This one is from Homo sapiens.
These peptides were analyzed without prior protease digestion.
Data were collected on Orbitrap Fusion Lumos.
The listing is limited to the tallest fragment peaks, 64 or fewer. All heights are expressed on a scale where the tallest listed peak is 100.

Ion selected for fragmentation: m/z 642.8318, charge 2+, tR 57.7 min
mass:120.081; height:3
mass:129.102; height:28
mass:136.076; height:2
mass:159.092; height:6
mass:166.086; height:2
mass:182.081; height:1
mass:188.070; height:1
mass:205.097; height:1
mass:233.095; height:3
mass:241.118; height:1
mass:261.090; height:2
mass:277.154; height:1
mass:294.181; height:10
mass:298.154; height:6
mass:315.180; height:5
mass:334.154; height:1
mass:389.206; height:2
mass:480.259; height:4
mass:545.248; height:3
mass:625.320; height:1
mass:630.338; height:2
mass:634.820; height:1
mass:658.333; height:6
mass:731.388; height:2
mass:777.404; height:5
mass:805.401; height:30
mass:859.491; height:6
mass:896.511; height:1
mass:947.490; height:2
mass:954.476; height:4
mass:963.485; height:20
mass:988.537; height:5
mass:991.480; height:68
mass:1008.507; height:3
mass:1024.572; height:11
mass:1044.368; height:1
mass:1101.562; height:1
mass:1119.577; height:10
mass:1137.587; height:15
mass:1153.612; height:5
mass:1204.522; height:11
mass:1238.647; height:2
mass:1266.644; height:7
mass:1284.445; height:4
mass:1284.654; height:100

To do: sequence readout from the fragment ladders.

Neutral mass 1283.649 Da (precursor m/z 642.8318, 2+).

Starting from water plus a proton (19.018), the y series reads from the C-terminus:
y1 166.086: +147.068 = F
y2 294.181: +128.095 = K
y3 480.259: +186.078 = W
y? 896.511: +416.252 = residues not identified by this step
y? 1024.572: +128.061 = Q
y? 1153.612: +129.040 = E
How far from the last y ion to MH+? 131.04 = M

b ladder from the N-terminus, baseline proton = 1.007:
b2 261.090: +260.083 = perhaps E + M (order unknown)
b4 545.248: +284.158 = perhaps Q + R (order unknown)
b5 658.333: +113.085 = L/I
b6 805.401: +147.068 = F
b7 991.480: +186.079 = W
b8 1119.577: +128.097 = K
End of the b ladder to MH+ - H2O: 147.07 = F

b 545.248 plus y 896.511 differs from the neutral mass plus two protons by 156.10 = R

The peptide MEQRLFWKF is the match, with a theoretical mass of 1283.648 Da. These steps cannot tell L from I.

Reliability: 99%
Peak labels: 166.086 y1 | 294.181 y2 | 480.259 y3 | 896.511 y6 | 1024.572 y7 | 1153.612 y8 | 261.090 b2 | 545.248 b4 | 658.333 b5 | 805.401 b6 | 991.480 b7 | 1119.577 b8 | 277.154 y2-NH3 | 1101.562 b8-H2O | 233.095 a2 | 630.338 a5 | 777.404 a6 | 963.485 a7 | 1284.654 precursor | 315.180 internal-WK | 334.154 internal-FW | 120.081 imm. F | 159.092 imm. W